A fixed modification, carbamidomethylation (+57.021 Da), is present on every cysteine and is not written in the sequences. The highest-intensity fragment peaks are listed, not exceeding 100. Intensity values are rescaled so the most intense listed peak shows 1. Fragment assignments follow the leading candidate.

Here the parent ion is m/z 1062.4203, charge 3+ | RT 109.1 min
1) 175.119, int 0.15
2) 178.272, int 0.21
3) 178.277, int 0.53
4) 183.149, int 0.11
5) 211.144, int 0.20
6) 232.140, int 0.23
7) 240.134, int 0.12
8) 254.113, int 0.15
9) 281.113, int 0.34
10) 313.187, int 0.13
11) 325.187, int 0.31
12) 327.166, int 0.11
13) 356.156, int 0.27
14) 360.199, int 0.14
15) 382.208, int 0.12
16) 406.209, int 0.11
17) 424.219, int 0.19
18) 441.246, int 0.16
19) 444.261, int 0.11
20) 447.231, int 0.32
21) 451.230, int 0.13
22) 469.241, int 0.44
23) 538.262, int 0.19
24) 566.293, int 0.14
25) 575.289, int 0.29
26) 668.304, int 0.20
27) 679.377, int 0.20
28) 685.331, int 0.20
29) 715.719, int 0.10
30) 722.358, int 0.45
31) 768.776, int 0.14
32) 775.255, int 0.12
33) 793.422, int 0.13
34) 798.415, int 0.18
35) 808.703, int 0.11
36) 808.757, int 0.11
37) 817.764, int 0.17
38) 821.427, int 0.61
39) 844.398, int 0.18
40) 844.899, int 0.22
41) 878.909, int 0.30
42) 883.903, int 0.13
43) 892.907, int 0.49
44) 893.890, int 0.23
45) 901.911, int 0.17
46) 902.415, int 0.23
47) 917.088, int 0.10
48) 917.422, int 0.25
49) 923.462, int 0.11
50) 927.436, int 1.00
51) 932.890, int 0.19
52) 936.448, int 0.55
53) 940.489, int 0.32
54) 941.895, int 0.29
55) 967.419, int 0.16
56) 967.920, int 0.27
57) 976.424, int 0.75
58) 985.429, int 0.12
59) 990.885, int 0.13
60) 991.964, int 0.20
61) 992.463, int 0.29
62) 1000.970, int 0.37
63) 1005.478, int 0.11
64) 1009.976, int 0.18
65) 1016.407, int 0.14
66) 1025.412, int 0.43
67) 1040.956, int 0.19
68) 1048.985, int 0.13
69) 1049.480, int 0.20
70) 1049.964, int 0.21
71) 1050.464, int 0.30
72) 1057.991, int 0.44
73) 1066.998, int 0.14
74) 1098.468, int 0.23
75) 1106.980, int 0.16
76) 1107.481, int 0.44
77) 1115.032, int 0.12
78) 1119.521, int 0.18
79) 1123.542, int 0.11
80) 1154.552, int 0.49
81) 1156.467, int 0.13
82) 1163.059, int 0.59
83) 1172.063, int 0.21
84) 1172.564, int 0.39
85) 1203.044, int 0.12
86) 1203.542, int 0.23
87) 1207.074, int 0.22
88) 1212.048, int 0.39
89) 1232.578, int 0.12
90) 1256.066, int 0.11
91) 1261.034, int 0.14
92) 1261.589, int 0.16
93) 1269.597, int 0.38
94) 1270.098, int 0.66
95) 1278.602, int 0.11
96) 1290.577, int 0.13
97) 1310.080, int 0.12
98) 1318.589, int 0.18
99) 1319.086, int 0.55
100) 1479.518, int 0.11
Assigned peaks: 175.119 [y1] | 232.140 [y2] | 313.187 [b4] | 325.187 [internal PLN] | 360.199 [y3] | 382.208 [b5-H2O] | 447.231 [y4] | 469.241 [b6-H3PO4] | 566.293 [b7-H3PO4] | 575.289 [y5] | 679.377 [b8-H3PO4] | 722.358 [y6] | 793.422 [b9-H3PO4] | 821.427 [y7] | 936.448 [y8] | 940.489 [b10-H3PO4] | 1005.478 [y9-H3PO4] | 1025.412 [y17-H3PO4++] | 1119.521 [y10-H3PO4] | 1261.034 [y21-H3PO4++]
Peptide call: AAIGSS[+79.9663]PLNFPS[+79.9663]S[+79.9663]SQRQNS[+79.9663]DVFQSQGR, 25%; alternatively AAIGSS[+79.9663]PLNFPS[+79.9663]SS[+79.9663]QRQNS[+79.9663]DVFQSQGR, 20%; alternatively AAIGSS[+79.9663]PLNFPSS[+79.9663]S[+79.9663]QRQNS[+79.9663]DVFQSQGR, 15%; alternatively AAIGS[+79.9663]SPLNFPS[+79.9663]S[+79.9663]SQRQNS[+79.9663]DVFQSQGR, 15%
Localization is not certain.
Precursor neutral mass: 3184.239 Da

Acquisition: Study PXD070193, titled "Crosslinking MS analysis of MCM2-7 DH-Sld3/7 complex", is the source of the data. The sample was sourced from Saccharomyces cerevisiae. The sample: run type: fraction series; material: purified MCM2-7 double hexamer-Sld3/Sld7 protein complex; treatment: BS3 crosslinking; dose: 5 mM BS3; extract: tryptic peptides, size exclusion enriched crosslinked peptides; fraction: SEC fraction 10. The digestion used trypsin. Note that the instrument was Orbitrap Fusion Lumos.